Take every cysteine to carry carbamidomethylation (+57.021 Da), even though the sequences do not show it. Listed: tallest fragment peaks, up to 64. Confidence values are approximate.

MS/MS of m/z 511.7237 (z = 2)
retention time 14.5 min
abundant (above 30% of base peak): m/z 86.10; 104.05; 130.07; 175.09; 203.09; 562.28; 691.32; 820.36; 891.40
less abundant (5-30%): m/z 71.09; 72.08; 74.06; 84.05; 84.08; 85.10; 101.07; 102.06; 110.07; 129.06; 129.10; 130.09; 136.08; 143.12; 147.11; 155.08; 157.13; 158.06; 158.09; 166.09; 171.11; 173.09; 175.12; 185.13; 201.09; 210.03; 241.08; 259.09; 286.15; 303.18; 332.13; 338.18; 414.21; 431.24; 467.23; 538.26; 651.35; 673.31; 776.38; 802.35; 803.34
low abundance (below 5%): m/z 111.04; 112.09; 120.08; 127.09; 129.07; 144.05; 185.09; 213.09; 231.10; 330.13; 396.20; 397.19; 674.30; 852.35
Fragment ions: 175.12 -> y1, 303.18 -> y2, 431.24 -> y3, 562.28 -> y4, 691.32 -> y5, 820.36 -> y6, 891.40 -> y7, 203.09 -> b2, 332.13 -> b3, 158.09 -> y1-NH3, 286.15 -> y2-NH3, 414.21 -> y3-NH3, 673.31 -> y5-H2O, 674.30 -> y5-NH3, 802.35 -> y6-H2O, 803.34 -> y6-NH3, 175.09 -> a2, 173.09 -> int. AE-CO, 201.09 -> int. AE, 231.10 -> int. EE-CO, 241.08 -> int. EE-H2O, 259.09 -> int. EE, 330.13 -> int. AEE, 84.05 -> Imm-E-H2O, 101.07 -> Imm-Q, 102.06 -> Imm-E, 104.05 -> Imm-M, 112.09 -> Imm-R-NH3
Call: MAEEMQQR - 0.99
Molecular formula: C39H67N13O15S2
Theoretical neutral mass: 1021.4321 Da
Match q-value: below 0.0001
Taxon: Gibberella zeae
Order taken from the database: none

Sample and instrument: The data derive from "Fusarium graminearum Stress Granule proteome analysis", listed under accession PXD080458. The material is from Fusarium graminearum. Experimental condition: extract: stress granule-enriched fraction. Cleaved with trypsin. Instrument: Q Exactive.